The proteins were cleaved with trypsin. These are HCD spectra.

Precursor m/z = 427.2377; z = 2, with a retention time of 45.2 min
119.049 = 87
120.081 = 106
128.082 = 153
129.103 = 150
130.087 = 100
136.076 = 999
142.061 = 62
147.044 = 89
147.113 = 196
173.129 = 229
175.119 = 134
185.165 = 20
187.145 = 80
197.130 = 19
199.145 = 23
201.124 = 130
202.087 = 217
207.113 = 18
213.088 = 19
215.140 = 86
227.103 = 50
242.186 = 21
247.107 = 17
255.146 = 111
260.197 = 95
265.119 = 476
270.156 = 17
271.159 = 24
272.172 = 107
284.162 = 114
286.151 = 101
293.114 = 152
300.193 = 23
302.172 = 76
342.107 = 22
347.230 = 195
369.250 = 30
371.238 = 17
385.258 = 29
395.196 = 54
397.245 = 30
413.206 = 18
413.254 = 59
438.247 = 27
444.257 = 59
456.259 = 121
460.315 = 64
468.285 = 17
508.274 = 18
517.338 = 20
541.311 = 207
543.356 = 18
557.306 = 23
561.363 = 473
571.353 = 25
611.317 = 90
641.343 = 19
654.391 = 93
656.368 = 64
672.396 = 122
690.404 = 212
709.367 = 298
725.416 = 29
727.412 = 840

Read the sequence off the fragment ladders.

For precursor m/z 427.2377 and charge 2+: neutral mass 852.461 Da.

The y ions, taken from the C-terminus, build up from water plus a proton (19.018):
y1 147.113: +128.095 = K
y2 260.197: +113.084 = L/I
y3 347.230: +87.033 = S
y4 460.315: +113.085 = L/I
y5 561.363: +101.048 = T
y6 690.404: +129.041 = a mass that would fit E
The whole peptide (MH+) lies 163.06 above the last y ion, matching Y

Combined: Y<129.041>TLSLK. These steps give only the mass of each gap. Any L could be I.

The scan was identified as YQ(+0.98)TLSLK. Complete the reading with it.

- Q(+0.98): calculated 129.043, observed 129.041
Whole peptide: calculated 852.459 Da, measured 852.461.

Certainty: near certain
Fragment ions: y1-H2O at 129.10, y1-NH3 at 130.09, imm Y at 136.08, y1 at 147.11, int(LS-CO) at 173.13, int(TL-CO) at 187.15, int(TL-H2O) at 197.13, int(LS) at 201.12, int(TL) at 215.14, y2-H2O at 242.19, y2 at 260.20, a2 at 265.12, int(TLS-H2O) at 284.16, b2 at 293.11, int(TLS) at 302.17, y3 at 347.23, y4 at 460.32, y5-H2O at 543.36, y5 at 561.36, y6-H2O at 672.40, y6 at 690.40